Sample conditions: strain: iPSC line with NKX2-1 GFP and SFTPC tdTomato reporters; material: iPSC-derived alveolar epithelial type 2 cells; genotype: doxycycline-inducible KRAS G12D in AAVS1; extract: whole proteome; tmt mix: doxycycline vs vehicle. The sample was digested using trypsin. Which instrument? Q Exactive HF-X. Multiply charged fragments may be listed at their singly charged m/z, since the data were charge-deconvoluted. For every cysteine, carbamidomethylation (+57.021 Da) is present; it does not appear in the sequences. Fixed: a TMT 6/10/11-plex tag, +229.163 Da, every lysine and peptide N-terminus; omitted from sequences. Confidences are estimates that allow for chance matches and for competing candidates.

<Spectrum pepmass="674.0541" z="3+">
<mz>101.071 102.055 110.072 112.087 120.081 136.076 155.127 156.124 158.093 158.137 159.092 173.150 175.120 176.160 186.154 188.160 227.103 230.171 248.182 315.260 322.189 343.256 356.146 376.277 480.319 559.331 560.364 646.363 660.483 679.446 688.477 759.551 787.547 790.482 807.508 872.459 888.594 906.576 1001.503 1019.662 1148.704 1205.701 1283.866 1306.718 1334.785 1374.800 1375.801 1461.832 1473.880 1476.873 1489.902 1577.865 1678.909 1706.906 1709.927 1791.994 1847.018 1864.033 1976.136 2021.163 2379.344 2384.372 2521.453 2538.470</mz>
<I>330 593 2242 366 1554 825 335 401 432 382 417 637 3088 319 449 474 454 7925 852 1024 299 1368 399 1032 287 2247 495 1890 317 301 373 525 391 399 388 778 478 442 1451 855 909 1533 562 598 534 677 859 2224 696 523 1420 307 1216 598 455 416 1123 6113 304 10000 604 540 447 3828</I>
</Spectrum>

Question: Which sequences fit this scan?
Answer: ITDSPEEIVQKFR
Estimated probability: 99%

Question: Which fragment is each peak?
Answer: y1+ (175.12), y2+ (322.19), y3+ (679.45), y4+ (807.51), y5+ (906.58), y6+ (1019.66), y7+ (1148.70), y9+ (1374.80), y10+ (1461.83), b1+ (343.26), b3+ (559.33), b4+ (646.36), b6+ (872.46), b7+ (1001.50), y1-NH3+ (158.09), y4-NH3+ (790.48), a1+ (315.26), int. PEE (356.15), imm. Q (101.07), imm. E (102.06), imm. R-NH3 (112.09), imm. F (120.08), whole tag (230.17), y9+ isotope (1375.80)

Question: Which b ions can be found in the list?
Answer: b1, b3, b4, b6 and b7.